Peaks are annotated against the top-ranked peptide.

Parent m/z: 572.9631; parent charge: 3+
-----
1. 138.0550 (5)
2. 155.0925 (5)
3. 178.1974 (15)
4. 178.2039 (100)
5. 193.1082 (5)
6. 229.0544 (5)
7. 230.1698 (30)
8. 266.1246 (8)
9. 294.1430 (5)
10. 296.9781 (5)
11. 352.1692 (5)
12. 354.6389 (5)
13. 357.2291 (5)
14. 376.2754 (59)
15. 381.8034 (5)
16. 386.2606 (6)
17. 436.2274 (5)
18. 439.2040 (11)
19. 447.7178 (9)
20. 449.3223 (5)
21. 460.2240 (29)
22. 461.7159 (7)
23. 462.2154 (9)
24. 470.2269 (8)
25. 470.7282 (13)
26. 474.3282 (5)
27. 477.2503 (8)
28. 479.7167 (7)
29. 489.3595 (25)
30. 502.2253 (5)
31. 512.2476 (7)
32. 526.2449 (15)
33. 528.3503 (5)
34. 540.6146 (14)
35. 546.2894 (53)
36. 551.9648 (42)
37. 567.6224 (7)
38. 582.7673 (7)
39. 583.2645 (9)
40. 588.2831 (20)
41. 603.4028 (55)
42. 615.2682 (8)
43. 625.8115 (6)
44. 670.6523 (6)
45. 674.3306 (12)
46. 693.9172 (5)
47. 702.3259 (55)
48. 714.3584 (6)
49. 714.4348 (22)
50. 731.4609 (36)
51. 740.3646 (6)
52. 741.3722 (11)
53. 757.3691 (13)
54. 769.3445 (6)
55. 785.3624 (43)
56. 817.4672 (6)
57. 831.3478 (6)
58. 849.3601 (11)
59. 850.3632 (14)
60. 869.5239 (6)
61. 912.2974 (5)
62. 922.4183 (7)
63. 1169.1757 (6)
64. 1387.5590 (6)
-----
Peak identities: 376.2754 (y(1)) | 489.3595 (y(2)) | 603.4028 (y(3)) | 731.4609 (y(4)) | 460.2240 (b(2)) | 588.2831 (b(3)) | 702.3259 (b(4)) | 849.3601 (b(5)) | 714.4348 (y(4)-NH3) | 785.3624 (b(5)-CH4SO) | 831.3478 (b(5)-H2O) | 922.4183 (b(6)-CH4SO) | 674.3306 (a(4)) | 230.1698 (whole tag)
Call: (tmt)-DDQNM(ox)HQNIK(tmt) (99%)
PTMs: a TMT 6/10/11-plex tag on the N-terminus, oxidation on M5 and a TMT 6/10/11-plex tag on K10
Elemental formula: C65[13C]8H119N19[15N]2O24S
Monoisotopic mass: 1715.8667 Da
Error: +0.5 ppm
Matched intensity: 43%
Bond coverage: 8 of 9
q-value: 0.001
Precursor neutral mass: 1715.867 Da

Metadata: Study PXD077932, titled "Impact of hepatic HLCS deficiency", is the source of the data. Sample: Mus musculus. Sample conditions: run type: fraction series; material: liver; genotype: Hlcs floxed; time: 24 h fasted; tmt mix: eGFP-injected control and iCre-injected Hlcs liver knockout; fraction: 23. Protease used: trypsin. How were the spectra acquired? On Orbitrap Fusion Lumos, using HCD.